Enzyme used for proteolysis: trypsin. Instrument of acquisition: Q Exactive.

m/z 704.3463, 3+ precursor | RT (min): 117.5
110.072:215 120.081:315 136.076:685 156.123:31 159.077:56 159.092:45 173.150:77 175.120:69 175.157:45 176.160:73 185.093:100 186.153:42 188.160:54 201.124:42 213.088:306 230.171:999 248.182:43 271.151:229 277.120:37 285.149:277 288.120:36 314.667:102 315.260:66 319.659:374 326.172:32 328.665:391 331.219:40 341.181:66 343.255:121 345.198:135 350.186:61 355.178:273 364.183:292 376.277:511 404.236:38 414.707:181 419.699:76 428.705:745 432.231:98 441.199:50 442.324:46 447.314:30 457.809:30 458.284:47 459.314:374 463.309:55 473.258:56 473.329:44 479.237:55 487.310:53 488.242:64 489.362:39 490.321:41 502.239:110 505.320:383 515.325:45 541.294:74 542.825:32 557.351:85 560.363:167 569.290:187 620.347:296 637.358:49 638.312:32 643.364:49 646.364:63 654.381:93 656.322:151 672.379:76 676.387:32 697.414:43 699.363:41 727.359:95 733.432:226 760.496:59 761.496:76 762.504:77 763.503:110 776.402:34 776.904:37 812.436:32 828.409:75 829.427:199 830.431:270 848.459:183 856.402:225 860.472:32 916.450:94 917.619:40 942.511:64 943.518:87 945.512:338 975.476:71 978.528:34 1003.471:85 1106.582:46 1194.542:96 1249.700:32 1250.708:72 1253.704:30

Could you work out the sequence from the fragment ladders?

Precursor record: m/z 704.3463 | charge 3+ | neutral mass 2110.017 Da.

We read the y series from the C-terminus, starting from water plus a proton (19.018):
y1 376.277: +357.259 = K(+229.16)
y2 505.320: +129.043 = E
y3 620.347: +115.027 = D
y4 733.432: +113.085 = L/I
y5 848.459: +115.027 = D
y6 945.512: +97.053 = P
The whole peptide (MH+) lies 1165.51 above the last y ion, matching a gap (residues unknown)

b ions: N-terminus first, starting mass one proton (1.007):
b1 345.198: +344.191 = D with the terminal +229.16
b2 432.231: +87.033 = S
b3 569.290: +137.059 = H
b4 656.322: +87.032 = S
b5 727.359: +71.037 = A
b6 856.402: +129.043 = E
b7 1003.471: +147.069 = F

Between the cleavages of b 1003.471 and y 945.512, by the precursor mass: 163.05 = Y

Result: [TMT6plex]-DSHSAEFYPDIDEK[TMT6plex], 2110.026 Da (calculated). Note that the steps do not separate L from I.

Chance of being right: 0.99
Peaks accounted for:
y1	376.28
y2	505.32
y3	620.35
y4	733.43
y5	848.46
y6	945.51
y6^2+	473.26
b1	345.20
b2	432.23
b3	569.29
b3^2+	285.15
b4	656.32
b4^2+	328.67
b5	727.36
b5^2+	364.18
b6	856.40
b6^2+	428.71
b7	1003.47
b7^2+	502.24
y2-H2O	487.31
b4-H2O	638.31
b4-H2O^2+	319.66
b5-H2O^2+	355.18
b6-H2O^2+	419.70
a2	404.24
a3	541.29
a5	699.36
a6	828.41
a7	975.48
int(SA)	159.08
int(PD-CO)	185.09
int(PD)	213.09
int(EF)	277.12
int(SAE)	288.12
int(PDI)	326.17
int(PDID)	441.20
immonium H	110.07
immonium F	120.08
immonium Y	136.08
tag ion	230.17